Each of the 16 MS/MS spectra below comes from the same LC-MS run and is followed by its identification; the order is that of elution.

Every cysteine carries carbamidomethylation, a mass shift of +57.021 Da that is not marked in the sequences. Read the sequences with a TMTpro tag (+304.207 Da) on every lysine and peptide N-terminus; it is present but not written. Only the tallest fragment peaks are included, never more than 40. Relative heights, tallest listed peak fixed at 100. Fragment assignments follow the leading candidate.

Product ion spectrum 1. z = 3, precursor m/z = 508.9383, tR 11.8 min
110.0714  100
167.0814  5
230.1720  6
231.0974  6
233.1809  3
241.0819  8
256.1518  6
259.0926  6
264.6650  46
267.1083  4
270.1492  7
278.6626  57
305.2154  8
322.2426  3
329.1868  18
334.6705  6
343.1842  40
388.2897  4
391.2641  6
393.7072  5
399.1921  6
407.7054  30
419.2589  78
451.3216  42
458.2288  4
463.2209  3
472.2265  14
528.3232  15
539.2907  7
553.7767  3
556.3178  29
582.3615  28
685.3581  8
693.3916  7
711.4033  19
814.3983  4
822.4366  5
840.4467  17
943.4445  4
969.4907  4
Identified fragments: y1 +K (451.3216) | y2 +M (582.3615) | y3 +E (711.4033) | y4 +E (840.4467) | y5 +E (969.4907) | y6 2+ +H (553.7767) | b1 +N (419.2589) | b2 +H (556.3178) | b2 2+ (278.6626) | b3 +E (685.3581) | b3 2+ (343.1842) | b4 +E (814.3983) | b4 2+ (407.7054) | b5 +E (943.4445) | b5 2+ (472.2265) | y3-H2O (693.3916) | y4-H2O (822.4366) | b2-NH3 (539.2907) | b2-NH3 2+ (270.1492) | b3-NH3 2+ (334.6705) | b4-NH3 2+ (399.1921) | b5-H2O 2+ (463.2209) | a1 (391.2641) | a2 (528.3232) | int(EE-CO) (231.0974) | int(EE-H2O) (241.0819) | int(EE) (259.0926) | int(HE) (267.1083) | Imm-H (110.0714) | whole tag (305.2154)
First choice: NHEEEMK - 99%

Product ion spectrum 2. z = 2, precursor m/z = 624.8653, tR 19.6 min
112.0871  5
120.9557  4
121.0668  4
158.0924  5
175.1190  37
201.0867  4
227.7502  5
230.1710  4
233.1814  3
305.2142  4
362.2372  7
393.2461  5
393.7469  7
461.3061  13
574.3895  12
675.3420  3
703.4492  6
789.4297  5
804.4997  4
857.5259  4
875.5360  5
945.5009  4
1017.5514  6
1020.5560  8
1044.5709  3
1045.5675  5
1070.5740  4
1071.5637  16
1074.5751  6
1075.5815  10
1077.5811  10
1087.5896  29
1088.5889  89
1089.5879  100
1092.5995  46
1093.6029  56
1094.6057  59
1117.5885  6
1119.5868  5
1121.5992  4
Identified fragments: y1 +R (175.1190) | y6 (675.3420) | b1 +G (362.2372) | b2 +V (461.3061) | b3 +L (574.3895) | y1-NH3 (158.0924) | Imm-R-NH3 (112.0871) | whole tag (305.2142)
First choice: GVLQTAAER - 90%

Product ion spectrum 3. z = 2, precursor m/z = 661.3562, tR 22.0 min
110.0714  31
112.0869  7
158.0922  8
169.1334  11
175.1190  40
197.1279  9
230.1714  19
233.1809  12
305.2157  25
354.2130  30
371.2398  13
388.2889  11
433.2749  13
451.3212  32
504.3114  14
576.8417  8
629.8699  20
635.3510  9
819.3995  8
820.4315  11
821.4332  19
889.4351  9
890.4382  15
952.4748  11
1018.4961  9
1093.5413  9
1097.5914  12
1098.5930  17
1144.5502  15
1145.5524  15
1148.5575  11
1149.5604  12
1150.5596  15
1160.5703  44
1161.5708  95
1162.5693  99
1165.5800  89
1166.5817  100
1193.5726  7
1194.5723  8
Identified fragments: y1 +R (175.1190) | y3 +PV (371.2398) | y8 (889.4351) | b1 +Q (433.2749) | b2 +A (504.3114) | b3 +M (635.3510) | b5 +QG (820.4315) | y1-NH3 (158.0922) | y3-NH3 (354.2130) | Imm-R-NH3 (112.0869) | whole tag (305.2157)
First choice: QAMQGMPVR - 99%

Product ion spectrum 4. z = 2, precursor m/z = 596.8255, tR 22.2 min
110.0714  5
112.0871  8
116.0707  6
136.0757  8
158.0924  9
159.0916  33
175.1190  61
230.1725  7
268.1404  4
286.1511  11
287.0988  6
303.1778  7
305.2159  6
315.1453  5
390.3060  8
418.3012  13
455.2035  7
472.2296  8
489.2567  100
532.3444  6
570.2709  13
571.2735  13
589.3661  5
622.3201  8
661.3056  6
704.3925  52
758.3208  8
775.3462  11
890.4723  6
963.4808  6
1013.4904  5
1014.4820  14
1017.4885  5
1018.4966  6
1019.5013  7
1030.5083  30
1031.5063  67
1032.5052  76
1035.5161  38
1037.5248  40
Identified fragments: y1 +R (175.1190) | y2 +Q (303.1778) | y3 +W (489.2567) | y5 +GD (661.3056) | y6 +N (775.3462) | b1 +I (418.3012) | b2 +N (532.3444) | b3 +G (589.3661) | b4 +D (704.3925) | b5 +W (890.4723) | y1-NH3 (158.0924) | y2-NH3 (286.1511) | y3-NH3 (472.2296) | y6-NH3 (758.3208) | a1 (390.3060) | int(NGD) (287.0988) | int(WQ) (315.1453) | Imm-R-NH3 (112.0871) | Imm-W (159.0916) | whole tag (305.2159)
First choice: INGDWQR - 99%

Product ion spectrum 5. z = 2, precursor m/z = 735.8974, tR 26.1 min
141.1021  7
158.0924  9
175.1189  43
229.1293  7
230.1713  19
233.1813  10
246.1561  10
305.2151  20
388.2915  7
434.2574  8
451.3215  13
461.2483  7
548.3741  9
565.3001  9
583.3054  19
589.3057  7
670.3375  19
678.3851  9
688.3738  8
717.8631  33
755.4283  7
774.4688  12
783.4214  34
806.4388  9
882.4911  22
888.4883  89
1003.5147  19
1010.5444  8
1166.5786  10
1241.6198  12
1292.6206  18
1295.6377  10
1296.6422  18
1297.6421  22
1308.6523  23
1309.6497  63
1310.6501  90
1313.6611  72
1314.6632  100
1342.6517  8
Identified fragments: y1 +R (175.1189) | y2 +A (246.1561) | y4 +SQ (461.2483) | y5 +Q (589.3057) | y6 +V (688.3738) | y8 +SL (888.4883) | y9 +D (1003.5147) | b2 +YD (583.3054) | b3 +S (670.3375) | b4 +L (783.4214) | b5 +V (882.4911) | b6 +Q (1010.5444) | y1-NH3 (158.0924) | y2-NH3 (229.1293) | b2-H2O (565.3001) | a4 (755.4283) | whole tag (305.2151)
First choice: YDSLVQSQAR - 99%

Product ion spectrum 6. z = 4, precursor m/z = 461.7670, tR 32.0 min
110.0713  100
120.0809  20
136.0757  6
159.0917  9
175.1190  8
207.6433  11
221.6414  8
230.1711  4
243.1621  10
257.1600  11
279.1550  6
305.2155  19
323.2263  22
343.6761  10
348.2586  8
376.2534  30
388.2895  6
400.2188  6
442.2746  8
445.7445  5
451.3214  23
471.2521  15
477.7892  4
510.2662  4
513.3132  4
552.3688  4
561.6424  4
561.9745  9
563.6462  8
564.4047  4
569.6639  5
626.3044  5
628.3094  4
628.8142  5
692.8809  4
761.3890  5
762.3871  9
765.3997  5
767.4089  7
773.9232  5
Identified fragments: y1 +K (451.3214) | y5 2+ (477.7892) | b4 2+ (445.7445) | b5 2+ +E (510.2662) | Imm-F (120.0809) | Imm-W (159.0917) | whole tag (305.2155)
First choice: QRWDEAFRK - 90%

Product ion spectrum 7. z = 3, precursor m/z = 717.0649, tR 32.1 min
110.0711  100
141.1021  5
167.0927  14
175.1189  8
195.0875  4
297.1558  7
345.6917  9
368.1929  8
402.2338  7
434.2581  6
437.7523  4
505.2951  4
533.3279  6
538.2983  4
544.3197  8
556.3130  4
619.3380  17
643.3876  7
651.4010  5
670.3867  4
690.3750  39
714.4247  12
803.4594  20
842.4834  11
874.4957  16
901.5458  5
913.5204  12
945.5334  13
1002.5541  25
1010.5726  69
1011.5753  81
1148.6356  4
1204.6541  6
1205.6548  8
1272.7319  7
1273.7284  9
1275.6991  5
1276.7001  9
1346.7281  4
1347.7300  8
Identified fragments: y1 +R (175.1189) | y5 (544.3197) | y6 +V (643.3876) | y7 +A (714.4247) | y8 +Q (842.4834) | y9 +A (913.5204) | y10 +P (1010.5726) | y12 +GH (1204.6541) | y13 +A (1275.6991) | y14 +A (1346.7281) | b1 +E (434.2581) | b2 +A (505.2951) | b3 +N (619.3380) | b4 +A (690.3750) | b5 +L (803.4594) | b6 +A (874.4957) | b7 +A (945.5334) | b8 +G (1002.5541) | int(GH-CO) (167.0927) | int(GH) (195.0875) | int(PAQ) (297.1558) | int(PAQA) (368.1929) | int(PAQAVA) (538.2983) | Imm-H (110.0711) | y10 M+1 (1011.5753) | y12 M+1 (1205.6548)
First choice: EANALAAGHPAQAVAINAR - 99%

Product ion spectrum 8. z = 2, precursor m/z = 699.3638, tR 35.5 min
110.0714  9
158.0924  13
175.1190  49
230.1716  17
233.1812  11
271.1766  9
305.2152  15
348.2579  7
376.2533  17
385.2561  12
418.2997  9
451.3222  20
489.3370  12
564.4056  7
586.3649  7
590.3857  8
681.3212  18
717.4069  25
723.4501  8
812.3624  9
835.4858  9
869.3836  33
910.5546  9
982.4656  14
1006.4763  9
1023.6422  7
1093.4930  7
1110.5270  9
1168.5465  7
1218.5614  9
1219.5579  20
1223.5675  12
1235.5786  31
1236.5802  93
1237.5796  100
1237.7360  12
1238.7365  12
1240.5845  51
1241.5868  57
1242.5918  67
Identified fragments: y1 +R (175.1190) | y5 (586.3649) | y6 +M (717.4069) | y8 +CE (1006.4763) | b3 +SCE (681.3212) | b4 +M (812.3624) | b5 +G (869.3836) | b6 +L (982.4656) | b7 +Q (1110.5270) | y1-NH3 (158.0924) | y2-NH3 (271.1766) | b7-NH3 (1093.4930) | whole tag (305.2152)
First choice: SCEMGLQLR - 99%

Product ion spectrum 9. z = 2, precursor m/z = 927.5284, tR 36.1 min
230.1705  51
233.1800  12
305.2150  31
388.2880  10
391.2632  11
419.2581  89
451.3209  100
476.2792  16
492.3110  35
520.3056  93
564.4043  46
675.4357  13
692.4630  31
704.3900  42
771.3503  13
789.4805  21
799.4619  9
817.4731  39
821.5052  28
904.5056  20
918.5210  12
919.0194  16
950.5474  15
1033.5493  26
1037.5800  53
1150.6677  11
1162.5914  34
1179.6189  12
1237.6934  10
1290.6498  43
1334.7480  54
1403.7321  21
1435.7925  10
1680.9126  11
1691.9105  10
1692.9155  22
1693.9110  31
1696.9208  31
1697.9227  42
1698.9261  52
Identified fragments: y1 +K (451.3209) | y2 +I (564.4043) | y3 +Q (692.4630) | y4 +E (821.5052) | y5 +E (950.5474) | y6 +S (1037.5800) | y7 +I (1150.6677) | y8 +S (1237.6934) | y9 +P (1334.7480) | y10 +T (1435.7925) | b1 +N (419.2581) | b2 +T (520.3056) | b4 +PS (704.3900) | b5 +I (817.4731) | b6 +S (904.5056) | b7 +E (1033.5493) | b8 +E (1162.5914) | b9 +Q (1290.6498) | b10 +I (1403.7321) | y3-NH3 (675.4357) | b5-H2O (799.4619) | a1 (391.2632) | a2 (492.3110) | a5 (789.4805) | p-H2O 2+ (918.5210) | p-NH3 2+ (919.0194) | whole tag (305.2150)
First choice: NTPSISEEQIK - 99%

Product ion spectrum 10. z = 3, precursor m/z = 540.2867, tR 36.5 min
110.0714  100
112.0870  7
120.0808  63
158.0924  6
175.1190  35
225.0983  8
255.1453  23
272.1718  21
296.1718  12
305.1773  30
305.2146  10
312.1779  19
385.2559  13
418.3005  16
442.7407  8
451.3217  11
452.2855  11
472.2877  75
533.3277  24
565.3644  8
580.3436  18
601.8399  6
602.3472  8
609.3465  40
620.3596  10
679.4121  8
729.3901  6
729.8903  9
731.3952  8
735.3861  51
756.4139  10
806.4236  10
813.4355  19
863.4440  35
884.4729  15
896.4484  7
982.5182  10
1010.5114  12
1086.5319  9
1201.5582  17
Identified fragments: y1 +R (175.1190) | y2 +P (272.1718) | y3 +L (385.2559) | y4 +S (472.2877) | y5 +H (609.3465) | y5 2+ (305.1773) | y6 +F (756.4139) | y7 +G (813.4355) | y8 +A (884.4729) | y8 2+ (442.7407) | y10 +SD (1086.5319) | y11 +D (1201.5582) | b1 +L (418.3005) | b2 +D (533.3277) | b3 +S (620.3596) | b4 +D (735.3861) | b5 +A (806.4236) | b6 +G (863.4440) | b7 +F (1010.5114) | y1-NH3 (158.0924) | y2-NH3 (255.1453) | y5-H2O 2+ (296.1718) | b3-H2O (602.3472) | a7 (982.5182) | int(HS) (225.0983) | Imm-H (110.0714) | Imm-R-NH3 (112.0870) | Imm-F (120.0808) | whole tag (305.2146)
First choice: LDSDAGFHSLPR - 99%

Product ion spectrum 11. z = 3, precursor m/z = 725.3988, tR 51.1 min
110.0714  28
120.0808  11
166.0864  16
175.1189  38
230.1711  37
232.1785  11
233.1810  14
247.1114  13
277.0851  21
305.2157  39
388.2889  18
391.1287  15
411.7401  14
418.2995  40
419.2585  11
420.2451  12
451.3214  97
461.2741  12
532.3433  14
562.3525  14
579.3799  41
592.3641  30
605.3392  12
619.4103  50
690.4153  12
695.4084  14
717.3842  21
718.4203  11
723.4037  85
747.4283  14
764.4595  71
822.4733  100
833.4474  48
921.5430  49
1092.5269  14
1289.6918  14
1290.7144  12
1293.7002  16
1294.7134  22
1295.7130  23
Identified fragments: y1 +K (451.3214) | y2 +Q (579.3799) | y4 +GQ (764.4595) | b1 +I (418.2995) | b3 +SS (592.3641) | b4 +M (723.4037) | b5 +V (822.4733) | b6 +V (921.5430) | y2-NH3 (562.3525) | y3-NH3 (690.4153) | y4-NH3 (747.4283) | a4 (695.4084) | int(VM[Oxidation]) (247.1114) | int(M[Oxidation]E) (277.0851) | int(M[Oxidation]EN) (391.1287) | whole tag (305.2157)
First choice: ISSMVVM[Oxidation]ENVGQQK - 99%

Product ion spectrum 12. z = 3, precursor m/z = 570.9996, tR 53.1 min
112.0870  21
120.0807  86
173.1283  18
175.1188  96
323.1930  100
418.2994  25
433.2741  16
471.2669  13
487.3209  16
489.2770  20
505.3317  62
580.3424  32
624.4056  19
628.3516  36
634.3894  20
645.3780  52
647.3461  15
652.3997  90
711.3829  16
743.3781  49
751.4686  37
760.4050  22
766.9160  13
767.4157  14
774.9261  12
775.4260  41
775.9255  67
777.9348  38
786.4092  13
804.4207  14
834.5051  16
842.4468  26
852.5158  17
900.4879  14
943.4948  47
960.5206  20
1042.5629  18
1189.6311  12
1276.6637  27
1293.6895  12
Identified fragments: y1 +R (175.1188) | y5 (645.3780) | y5 2+ (323.1930) | y6 +D (760.4050) | y8 +TV (960.5206) | y11 +SFV (1293.6895) | y11 2+ (647.3461) | b1 +L (418.2994) | b2 +S (505.3317) | b3 +F (652.3997) | b4 +V (751.4686) | b5 +T (852.5158) | y5-NH3 (628.3516) | y6-NH3 (743.3781) | y7-NH3 (842.4468) | y8-NH3 (943.4948) | y9-NH3 (1042.5629) | y10-NH3 (1189.6311) | y11-NH3 (1276.6637) | b2-H2O (487.3209) | b3-H2O (634.3894) | b5-H2O (834.5051) | a3 (624.4056) | int(SNLR) (471.2669) | Imm-R-NH3 (112.0870) | Imm-F (120.0807)
First choice: LSFVTVDSNLRR - 99%

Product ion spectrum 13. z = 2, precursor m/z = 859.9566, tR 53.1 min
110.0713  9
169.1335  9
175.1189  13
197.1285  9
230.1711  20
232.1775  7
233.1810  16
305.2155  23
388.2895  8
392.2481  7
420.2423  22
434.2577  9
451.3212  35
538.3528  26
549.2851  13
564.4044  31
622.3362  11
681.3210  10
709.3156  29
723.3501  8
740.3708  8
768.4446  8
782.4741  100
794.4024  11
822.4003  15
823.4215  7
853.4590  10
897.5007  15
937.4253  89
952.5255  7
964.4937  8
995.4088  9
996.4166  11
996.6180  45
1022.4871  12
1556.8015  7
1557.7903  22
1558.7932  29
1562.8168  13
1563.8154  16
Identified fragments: y1 +K (451.3212) | y2 +S (538.3528) | y4 +PF (782.4741) | y5 +D (897.5007) | b1 +D (420.2423) | b2 +E (549.2851) | b3 +C (709.3156) | b4 +I (822.4003) | b5 +D (937.4253) | a1 (392.2481) | a3 (681.3210) | a4 (794.4024) | whole tag (305.2155)
First choice: DECIDPFSK - 90%

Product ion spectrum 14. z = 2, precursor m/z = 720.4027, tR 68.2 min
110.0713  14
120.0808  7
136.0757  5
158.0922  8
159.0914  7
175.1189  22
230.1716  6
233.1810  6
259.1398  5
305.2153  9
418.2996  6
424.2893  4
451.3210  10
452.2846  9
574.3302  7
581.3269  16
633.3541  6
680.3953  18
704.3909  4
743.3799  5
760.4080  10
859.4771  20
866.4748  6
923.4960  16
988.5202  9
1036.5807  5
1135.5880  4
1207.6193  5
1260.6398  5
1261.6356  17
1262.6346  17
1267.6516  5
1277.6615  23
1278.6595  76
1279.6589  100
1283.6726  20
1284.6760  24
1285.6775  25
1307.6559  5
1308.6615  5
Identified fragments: y1 +R (175.1189) | y5 (574.3302) | y6 +W (760.4080) | y7 +V (859.4771) | y8 +E (988.5202) | b1 +F (452.2846) | b2 +E (581.3269) | b3 +V (680.3953) | b4 +W (866.4748) | b5 +G (923.4960) | b6 +L (1036.5807) | y1-NH3 (158.0922) | y2-NH3 (259.1398) | y6-NH3 (743.3799) | a1 (424.2893) | Imm-F (120.0808) | Imm-W (159.0914) | whole tag (305.2153)
First choice: FEVWGLQTR - 99%

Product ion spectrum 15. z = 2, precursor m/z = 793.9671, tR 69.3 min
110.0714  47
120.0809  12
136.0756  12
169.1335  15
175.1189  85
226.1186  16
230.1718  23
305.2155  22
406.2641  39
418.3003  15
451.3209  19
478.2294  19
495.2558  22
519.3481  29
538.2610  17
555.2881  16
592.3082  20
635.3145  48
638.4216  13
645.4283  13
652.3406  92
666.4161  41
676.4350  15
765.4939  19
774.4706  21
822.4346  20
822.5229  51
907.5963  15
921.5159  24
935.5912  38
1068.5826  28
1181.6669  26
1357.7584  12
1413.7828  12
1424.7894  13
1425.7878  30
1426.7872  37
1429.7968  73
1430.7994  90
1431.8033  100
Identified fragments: y1 +R (175.1189) | y5 (555.2881) | y6 +P (652.3406) | y9 +VGL (921.5159) | y10 +F (1068.5826) | y11 +L (1181.6669) | b1 +T (406.2641) | b2 +L (519.3481) | b3 +F (666.4161) | b6 +VGL (935.5912) | y5-NH3 (538.2610) | y6-NH3 (635.3145) | a3 (638.4216) | a6 (907.5963) | int(PPPAD) (478.2294) | Imm-F (120.0809) | whole tag (305.2155)
First choice: TLFVGLPPPADR - 99%

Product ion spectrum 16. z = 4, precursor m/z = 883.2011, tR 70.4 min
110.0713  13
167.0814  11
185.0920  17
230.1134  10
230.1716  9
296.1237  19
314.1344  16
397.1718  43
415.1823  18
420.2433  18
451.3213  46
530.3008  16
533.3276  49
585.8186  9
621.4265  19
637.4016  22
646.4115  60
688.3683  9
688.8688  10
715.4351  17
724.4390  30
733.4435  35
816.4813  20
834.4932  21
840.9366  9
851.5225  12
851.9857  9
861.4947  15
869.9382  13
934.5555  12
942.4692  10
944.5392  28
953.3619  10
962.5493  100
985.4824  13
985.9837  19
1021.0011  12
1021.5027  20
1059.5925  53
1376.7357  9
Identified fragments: y1 +K (451.3213) | y2 +W (637.4016) | y3 +S (724.4390) | y4 +H (861.4947) | y6 2+ +PT (530.3008) | y9 2+ +STQ (688.3683) | y12 2+ +SFA (840.9366) | y15 2+ +SSD (985.4824) | y16 2+ +A (1021.0011) | b1 +D (420.2433) | b2 +L (533.3276) | b3 +L (646.4115) | b4 +S (733.4435) | b5 +T (834.4932) | b6 +Q (962.5493) | b7 +P (1059.5925) | b10 +SET (1376.7357) | y7-NH3 2+ (585.8186) | b4-H2O (715.4351) | b5-H2O (816.4813) | b6-H2O (944.5392) | a6 (934.5555) | int(PS-H2O) (167.0814) | int(PS) (185.0920) | int(TQ) (230.1134) | int(PSE-H2O) (296.1237) | int(PSE) (314.1344) | int(PSET) (415.1823) | Imm-H (110.0713) | y9 2+ M+1 (688.8688) | y15 2+ M+1 (985.9837) | y16 2+ M+1 (1021.5027)
First choice: DLLSTQPSETLASSDSFASTQPTHSWK - 98%

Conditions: This one is from Homo sapiens. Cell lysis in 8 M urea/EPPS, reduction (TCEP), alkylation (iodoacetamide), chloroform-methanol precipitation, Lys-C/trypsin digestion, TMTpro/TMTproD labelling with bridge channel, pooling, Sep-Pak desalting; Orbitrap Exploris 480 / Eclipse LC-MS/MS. Conditions of this sample: material: cells. Proteolytic enzyme: trypsin. Which fragmentation method? HCD.